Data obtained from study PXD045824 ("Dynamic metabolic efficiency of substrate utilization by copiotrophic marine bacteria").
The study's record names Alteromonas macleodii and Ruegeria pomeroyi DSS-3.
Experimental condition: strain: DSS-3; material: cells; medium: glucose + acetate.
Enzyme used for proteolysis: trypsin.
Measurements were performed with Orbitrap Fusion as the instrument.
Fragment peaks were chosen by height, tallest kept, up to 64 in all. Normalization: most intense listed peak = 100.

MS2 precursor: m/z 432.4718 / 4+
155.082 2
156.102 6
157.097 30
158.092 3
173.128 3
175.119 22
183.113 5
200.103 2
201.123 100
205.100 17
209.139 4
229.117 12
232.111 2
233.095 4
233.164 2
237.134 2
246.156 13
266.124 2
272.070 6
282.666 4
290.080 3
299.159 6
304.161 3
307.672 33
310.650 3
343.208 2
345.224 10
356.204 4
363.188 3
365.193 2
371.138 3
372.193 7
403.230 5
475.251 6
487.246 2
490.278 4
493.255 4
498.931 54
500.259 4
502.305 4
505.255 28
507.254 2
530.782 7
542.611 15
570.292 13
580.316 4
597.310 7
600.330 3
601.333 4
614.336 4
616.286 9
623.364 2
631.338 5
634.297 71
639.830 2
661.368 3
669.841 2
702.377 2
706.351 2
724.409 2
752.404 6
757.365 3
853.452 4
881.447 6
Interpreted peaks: 175.12 y1 | 304.16 y2 | 614.34 y5 | 307.67 y5^2 | 372.19 y6^2 | 493.26 y8^2 | 570.29 y10^2 | 475.25 y12^3 | 498.93 y13^3 | 542.61 y14^3 | 233.10 b2 | 158.09 y1-17 | 500.26 y4-17 | 597.31 y5-17 | 299.16 y5-17^2 | 363.19 y6-18^2 | 639.83 y11-17^2 | 205.10 a2 | 155.08 PG internal | 200.10 AQ internal | 356.20 AQR internal | 487.25 MAQR internal
Sequence: TMAQRPGLEEPGRER
Certainty: 0.99
Modified residues: none; Formula: C70H119N25O24S; Theoretical neutral mass: 1725.8581 Da; Matched intensity: 36%; Backbone bonds with an ion: 9 of 14; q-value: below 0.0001; Protein match: Sarcosine oxidase, alpha subunit family (SPO1746, Q5LSM1); Location: 869-883